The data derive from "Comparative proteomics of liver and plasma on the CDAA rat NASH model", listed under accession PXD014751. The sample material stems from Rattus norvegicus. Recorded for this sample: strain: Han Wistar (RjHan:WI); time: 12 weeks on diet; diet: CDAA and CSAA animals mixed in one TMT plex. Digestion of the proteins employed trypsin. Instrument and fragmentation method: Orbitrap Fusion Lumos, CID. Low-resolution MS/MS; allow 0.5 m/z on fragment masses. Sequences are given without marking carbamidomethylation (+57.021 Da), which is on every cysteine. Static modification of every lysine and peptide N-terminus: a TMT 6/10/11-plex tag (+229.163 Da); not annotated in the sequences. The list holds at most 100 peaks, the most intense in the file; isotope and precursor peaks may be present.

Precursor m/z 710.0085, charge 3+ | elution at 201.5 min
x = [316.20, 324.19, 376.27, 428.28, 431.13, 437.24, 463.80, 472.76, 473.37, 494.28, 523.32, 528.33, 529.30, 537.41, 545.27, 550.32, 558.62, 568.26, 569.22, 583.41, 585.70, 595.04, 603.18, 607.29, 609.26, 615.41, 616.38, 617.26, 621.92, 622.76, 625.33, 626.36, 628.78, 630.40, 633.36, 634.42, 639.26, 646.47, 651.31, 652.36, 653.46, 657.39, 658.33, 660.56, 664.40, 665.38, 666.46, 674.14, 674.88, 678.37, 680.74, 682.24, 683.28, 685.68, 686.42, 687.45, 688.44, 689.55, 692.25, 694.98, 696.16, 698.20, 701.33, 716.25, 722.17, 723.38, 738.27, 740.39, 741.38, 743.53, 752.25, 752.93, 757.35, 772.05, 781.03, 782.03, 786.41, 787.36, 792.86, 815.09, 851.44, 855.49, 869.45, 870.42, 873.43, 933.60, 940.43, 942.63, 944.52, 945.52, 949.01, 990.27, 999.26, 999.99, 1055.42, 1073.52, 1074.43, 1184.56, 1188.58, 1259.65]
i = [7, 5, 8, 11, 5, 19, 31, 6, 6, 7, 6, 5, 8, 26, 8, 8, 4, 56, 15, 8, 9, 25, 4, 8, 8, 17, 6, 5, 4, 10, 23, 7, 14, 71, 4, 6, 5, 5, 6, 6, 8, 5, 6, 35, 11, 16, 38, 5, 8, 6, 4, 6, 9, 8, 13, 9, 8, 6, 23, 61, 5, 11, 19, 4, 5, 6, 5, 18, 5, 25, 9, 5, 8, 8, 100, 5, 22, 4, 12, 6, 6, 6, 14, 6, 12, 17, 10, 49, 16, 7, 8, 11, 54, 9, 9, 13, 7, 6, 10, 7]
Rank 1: IGEEQSAEDAEDGPPELL 90%
Modifications: only the fixed ones | Mass error: -1.0 ppm | Matched intensity: 57% | Cleavages seen: 13 of 17 | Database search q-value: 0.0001 | Termini: one end was not made by the enzyme | Residues the ladder does not order: I1-E3, P14-E16
Peak labels: 568.26 is y5, 625.33 is y6, 740.39 is y7, 869.45 is y8, 940.43 is y9, 1184.56 is y11, 529.30 is b3, 658.33 is b4, 786.41 is b5, 873.43 is b6, 437.24 is b6^2, 944.52 is b7, 1073.52 is b8, 537.41 is b8^2, 1188.58 is b9, 595.04 is b9^2, 1259.65 is b10, 630.40 is b10^2, 694.98 is b11^2, 752.25 is b12^2, 781.03 is b13^2, 942.63 is b16^2, 999.26 is b17^2, 550.32 is y5-H2O, 607.29 is y6-H2O, 851.44 is y8-H2O, 743.53 is b12-H2O^2, 933.60 is b16-H2O^2, 1055.42 is y10 or b8-H2O, 569.22 is y5+i, 626.36 is y6+i, 741.38 is y7+i, 787.36 is b5+i, 870.42 is y8+i, 945.52 is b7+i, 1074.43 is b8+i